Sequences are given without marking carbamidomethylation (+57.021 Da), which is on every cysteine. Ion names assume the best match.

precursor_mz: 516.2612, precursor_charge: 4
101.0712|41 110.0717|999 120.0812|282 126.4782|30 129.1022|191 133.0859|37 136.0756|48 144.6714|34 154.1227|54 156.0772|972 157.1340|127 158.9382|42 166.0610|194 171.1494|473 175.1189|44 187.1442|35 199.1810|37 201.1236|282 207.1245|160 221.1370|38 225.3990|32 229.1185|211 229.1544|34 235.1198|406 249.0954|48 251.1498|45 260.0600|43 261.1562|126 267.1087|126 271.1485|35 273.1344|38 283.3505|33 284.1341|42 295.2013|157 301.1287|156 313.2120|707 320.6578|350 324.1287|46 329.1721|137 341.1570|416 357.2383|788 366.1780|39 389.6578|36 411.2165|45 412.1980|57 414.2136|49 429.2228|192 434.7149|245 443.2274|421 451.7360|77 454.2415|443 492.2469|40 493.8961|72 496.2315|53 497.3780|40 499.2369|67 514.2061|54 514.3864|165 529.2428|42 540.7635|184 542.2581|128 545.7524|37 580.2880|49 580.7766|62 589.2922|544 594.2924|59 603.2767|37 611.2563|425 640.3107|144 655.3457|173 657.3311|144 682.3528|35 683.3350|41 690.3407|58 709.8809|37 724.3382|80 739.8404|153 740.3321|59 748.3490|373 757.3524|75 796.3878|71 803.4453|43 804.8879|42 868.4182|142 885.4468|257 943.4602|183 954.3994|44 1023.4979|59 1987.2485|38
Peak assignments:
110.07,imm(H)
156.08,y_1
589.29,y_10^2
454.24,y_4
611.26,PHFND internal
443.23,b_7^2
341.16,y_3
235.12,PH internal
748.35,b_12^2
320.66,b_5-NH3^2
120.08,imm(F)
201.12,ID-CO internal
885.45,b_7
434.71,b_7-NH3^2
229.12,ID internal
429.22,b_3
540.76,y_9^2
943.46,y_8
207.12,PH-CO internal
301.13,YH internal
739.84,b_12-NH3^2
640.31,b_5-NH3
657.33,b_5
868.42,b_7-NH3
329.17,b_5^2
267.11,y_2-NH3
724.34,PHFNDI internal
796.39,y_7
499.24,b_12^3
580.78,y_10-NH3^2
412.20,b_3-NH3
514.21,HFND internal
496.23,PHFN internal
580.29,y_10-H2O^2
414.21,YHI internal
136.08,imm(Y)
324.13,y_3-NH3
411.22,b_3-H2O
251.15,HI internal
284.13,y_2
529.24,YHID internal
804.89,b_13^2
101.07,imm(Q)
366.18,HID internal
273.13,YH-CO internal
682.35,y_6
Top candidate: KYHIDLDPHFNDILGQH 99%
Mods: none
Molecular formula: C94H136N26O27
Calculated monoisotopic mass: 2061.0068 Da
Matched intensity: 67%
Protein: Casein kinase II subunit alpha' (CSNK2A2, P19784)
Location: 261-277

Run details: This sample is of Homo sapiens origin. Fragmentation was done with HCD.